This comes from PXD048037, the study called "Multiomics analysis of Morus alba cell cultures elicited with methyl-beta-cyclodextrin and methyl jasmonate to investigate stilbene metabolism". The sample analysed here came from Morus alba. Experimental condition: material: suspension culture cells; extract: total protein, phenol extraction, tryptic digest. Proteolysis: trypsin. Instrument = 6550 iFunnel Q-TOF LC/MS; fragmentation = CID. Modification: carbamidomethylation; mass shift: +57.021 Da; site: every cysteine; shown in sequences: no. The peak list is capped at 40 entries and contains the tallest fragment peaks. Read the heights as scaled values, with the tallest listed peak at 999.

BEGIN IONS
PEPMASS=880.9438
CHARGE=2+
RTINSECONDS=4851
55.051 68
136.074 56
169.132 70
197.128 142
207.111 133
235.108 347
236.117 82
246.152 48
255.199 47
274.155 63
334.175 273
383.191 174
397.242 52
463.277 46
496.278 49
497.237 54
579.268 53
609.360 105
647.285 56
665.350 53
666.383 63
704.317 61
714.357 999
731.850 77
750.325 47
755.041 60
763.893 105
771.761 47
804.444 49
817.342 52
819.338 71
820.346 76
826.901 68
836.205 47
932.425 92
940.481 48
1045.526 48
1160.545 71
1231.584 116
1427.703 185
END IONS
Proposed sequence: AYVPVADILDGEEVDR
Chance of being right: 99%
Next best: none close
Mods: none; Theoretical neutral mass: 1759.8628 Da; Precursor mass error: +5.8 ppm; Intensity explained: 71%; Bond coverage: 8 of 15; Precursor neutral mass: 1759.873 Da
Peak identities:
- immonium Y, 136.074
- internal-VP-CO, 169.132
- internal-VP, 197.128
- a2, 207.111
- b2, 235.108
- b3, 334.175
- internal-PVAD, 383.191
- internal-PVADI, 496.278
- internal-PVADIL, 609.360
- y6, 704.317
- y13(2+), 714.357
- y14(2+), 763.893
- y7, 819.338
- y8, 932.425
- y9, 1045.526
- y10, 1160.545
- y11, 1231.584
- y13, 1427.703